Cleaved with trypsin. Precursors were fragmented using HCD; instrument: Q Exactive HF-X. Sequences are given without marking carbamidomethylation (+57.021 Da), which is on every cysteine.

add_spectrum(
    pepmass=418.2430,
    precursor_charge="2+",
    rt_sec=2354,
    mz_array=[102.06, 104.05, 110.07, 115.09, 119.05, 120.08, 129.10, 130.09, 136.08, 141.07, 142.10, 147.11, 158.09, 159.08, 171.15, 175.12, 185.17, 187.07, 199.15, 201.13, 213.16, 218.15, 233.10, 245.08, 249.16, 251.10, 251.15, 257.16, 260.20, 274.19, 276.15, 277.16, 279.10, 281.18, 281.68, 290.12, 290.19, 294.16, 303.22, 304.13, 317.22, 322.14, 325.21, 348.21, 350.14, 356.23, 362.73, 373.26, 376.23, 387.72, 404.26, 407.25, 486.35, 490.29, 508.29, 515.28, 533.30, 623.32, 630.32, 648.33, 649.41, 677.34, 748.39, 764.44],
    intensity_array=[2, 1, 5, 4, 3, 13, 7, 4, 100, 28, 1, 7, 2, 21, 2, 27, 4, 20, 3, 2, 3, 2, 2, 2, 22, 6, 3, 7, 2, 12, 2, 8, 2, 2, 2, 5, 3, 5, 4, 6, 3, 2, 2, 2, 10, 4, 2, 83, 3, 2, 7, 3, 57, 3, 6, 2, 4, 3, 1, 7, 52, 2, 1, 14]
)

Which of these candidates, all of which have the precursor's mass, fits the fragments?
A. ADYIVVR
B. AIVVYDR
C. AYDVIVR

Answer: A (ADYIVVR). How many b and y ions match? 9 for A, 2 for B and 5 for C.

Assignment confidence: 0.99
Identified fragments:
136.08	imm(Y)
373.26	y3
486.35	y4
649.41	y5
175.12	y1
249.16	int YI-CO
159.08	a2
187.07	b2
764.44	y6
274.19	y2
350.14	b3
277.16	int YI
257.16	y2-NH3
185.17	int IV-CO
356.23	y3-NH3
199.15	int VV
213.16	int IV
376.23	int YIV
158.09	y1-NH3
171.15	int VV-CO
325.21	y5(2+)
322.14	a3
Further peaks fit a co-eluting peptide: GVHLTVDESGLK/3 at m/z 418.90, with y1 147.11, y2 260.20, b3 294.16, y3 317.22, y4 404.26, b4 407.25, b5 508.29, y5 533.30, y6 648.33